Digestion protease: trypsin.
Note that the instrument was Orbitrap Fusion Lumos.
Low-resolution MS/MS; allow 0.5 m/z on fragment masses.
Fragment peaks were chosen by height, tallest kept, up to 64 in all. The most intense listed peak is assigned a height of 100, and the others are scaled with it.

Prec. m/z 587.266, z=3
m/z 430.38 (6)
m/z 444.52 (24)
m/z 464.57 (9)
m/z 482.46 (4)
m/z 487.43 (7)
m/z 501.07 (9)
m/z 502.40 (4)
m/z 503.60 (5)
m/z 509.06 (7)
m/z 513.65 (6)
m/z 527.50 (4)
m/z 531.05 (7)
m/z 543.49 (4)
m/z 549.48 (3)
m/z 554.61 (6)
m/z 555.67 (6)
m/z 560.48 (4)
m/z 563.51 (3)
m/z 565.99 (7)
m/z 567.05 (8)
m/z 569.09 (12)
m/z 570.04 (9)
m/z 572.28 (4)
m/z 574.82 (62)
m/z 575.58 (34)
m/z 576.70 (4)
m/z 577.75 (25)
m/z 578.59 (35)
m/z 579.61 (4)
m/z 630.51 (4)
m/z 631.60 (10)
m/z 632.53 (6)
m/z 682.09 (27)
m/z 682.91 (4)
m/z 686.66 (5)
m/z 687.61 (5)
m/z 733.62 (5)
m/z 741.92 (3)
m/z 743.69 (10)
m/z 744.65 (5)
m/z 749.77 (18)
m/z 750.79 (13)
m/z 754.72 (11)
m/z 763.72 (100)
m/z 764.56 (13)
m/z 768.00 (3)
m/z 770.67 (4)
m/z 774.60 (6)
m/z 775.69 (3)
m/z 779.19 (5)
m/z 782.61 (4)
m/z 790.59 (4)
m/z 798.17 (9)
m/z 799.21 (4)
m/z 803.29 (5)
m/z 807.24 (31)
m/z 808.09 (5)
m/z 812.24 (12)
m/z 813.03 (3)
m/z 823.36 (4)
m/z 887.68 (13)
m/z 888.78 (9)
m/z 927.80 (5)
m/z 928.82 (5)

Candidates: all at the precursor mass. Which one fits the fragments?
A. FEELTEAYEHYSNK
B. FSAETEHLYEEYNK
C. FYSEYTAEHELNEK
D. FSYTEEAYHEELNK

The answer is FSYTEEAYHEELNK, option D.

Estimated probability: 98%
Fragment annotation:
| m/z | ion |
|---|---|
| 763.72 | y12^2 |
| 807.24 | b13^2 or y13^2 |
| 682.09 | y11^2 |
| 631.60 | y10^2 |